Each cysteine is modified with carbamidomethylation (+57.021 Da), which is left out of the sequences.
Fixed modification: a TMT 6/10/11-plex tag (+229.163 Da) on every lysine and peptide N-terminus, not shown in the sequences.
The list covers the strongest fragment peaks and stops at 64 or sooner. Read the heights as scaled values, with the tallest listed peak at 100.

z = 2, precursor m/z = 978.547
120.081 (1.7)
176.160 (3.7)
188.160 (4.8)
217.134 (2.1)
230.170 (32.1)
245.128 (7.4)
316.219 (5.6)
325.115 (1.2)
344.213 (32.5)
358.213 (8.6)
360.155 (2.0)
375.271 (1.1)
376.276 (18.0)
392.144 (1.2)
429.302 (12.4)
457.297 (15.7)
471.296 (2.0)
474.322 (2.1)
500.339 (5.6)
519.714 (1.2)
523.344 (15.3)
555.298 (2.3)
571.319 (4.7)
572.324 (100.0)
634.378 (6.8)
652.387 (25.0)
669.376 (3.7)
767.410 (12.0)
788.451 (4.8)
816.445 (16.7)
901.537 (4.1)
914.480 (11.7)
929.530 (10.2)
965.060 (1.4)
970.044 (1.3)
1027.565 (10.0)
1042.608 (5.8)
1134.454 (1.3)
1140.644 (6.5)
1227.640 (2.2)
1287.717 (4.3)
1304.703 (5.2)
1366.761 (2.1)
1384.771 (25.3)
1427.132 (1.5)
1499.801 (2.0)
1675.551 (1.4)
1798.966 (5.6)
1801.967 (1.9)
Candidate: NLDPFLLFDEFK
Conf.: almost certain, 99%
Other possibilities: none found
PTMs: only the fixed ones | Formula: C89[13C]8H144N16[15N]2O24 | Monoisotopic mass: 1955.0810 Da | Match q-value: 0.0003 | Protein match: Pirin (PIR, O00625) | Location: 35-46 | Species: Homo sapiens | Neutral mass: 1955.079 Da | Stretches of unproven order: none
Peak annotations: 120.081 (imm(F)), 217.134 (int. PF-CO), 230.170 (tag ion), 245.128 (int. PF), 316.219 (a1), 344.213 (b1), 358.213 (int. PFL), 360.155 (int. DPF), 376.276 (y1), 392.144 (int. FDE), 429.302 (a2), 457.297 (b2), 471.296 (int. PFLL), 523.344 (y2), 555.298 (b3-NH3), 572.324 (b3), 634.378 (y3-H2O), 652.387 (y3), 669.376 (b4), 767.410 (y4), 788.451 (a5), 816.445 (b5), 901.537 (a6), 914.480 (y5), 929.530 (b6), 1027.565 (y6), 1042.608 (b7), 1140.644 (y7), 1287.717 (y8), 1304.703 (b9), 1366.761 (y9-H2O), 1384.771 (y9), 1499.801 (y10)

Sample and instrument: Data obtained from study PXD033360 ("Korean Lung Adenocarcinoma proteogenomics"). Sample species: Homo sapiens. Sample conditions: material: lung tissue; clinical group: never-smoker lung adenocarcinoma without EGFR or ALK alteration; extract: tryptic peptides, high-pH reversed-phase fraction, global proteome; fraction: 11. enzyme=trypsin. Fragmentation was carried out by HCD, with Q Exactive as the instrument.